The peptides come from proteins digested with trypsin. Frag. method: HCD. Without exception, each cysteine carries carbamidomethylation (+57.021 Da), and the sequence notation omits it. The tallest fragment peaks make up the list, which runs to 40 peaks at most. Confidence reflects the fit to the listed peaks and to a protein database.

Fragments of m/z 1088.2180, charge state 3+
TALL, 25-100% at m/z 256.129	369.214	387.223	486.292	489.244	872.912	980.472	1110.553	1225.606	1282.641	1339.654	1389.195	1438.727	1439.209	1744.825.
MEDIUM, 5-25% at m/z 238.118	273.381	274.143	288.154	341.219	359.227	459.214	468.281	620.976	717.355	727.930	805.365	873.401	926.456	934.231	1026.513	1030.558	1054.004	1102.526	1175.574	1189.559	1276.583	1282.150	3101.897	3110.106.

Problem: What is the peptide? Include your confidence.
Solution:
* VSSIVVN(deam)ITELFSKPELESSFTHLDQGER	0.99

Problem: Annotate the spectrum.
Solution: 256.129 (b3-H2O); 274.143 (b3); 288.154 (internal-SSI); 359.227 (a4); 369.214 (b4-H2O); 387.223 (b4); 468.281 (b5-H2O); 486.292 (b5); 489.244 (y4); 717.355 (y6); 872.912 (y15++); 980.472 (y17++); 1054.004 (y18++); 1102.526 (y9); 1110.553 (y19++); 1189.559 (y10); 1225.606 (y21++); 1276.583 (y11); 1282.150 (y22++); 1282.641 (y22++ iso1); 1339.654 (y23++); 1389.195 (y24++); 1438.727 (y25++); 1744.825 (y15)

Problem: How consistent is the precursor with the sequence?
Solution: Calc. m/z 1088.2208, error -2.6 ppm.

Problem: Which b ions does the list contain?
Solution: b3, b4 and b5.

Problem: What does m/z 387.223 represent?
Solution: What appears at m/z 387.223 is b4, namely the first 4 residues (VSSI), charge 1+.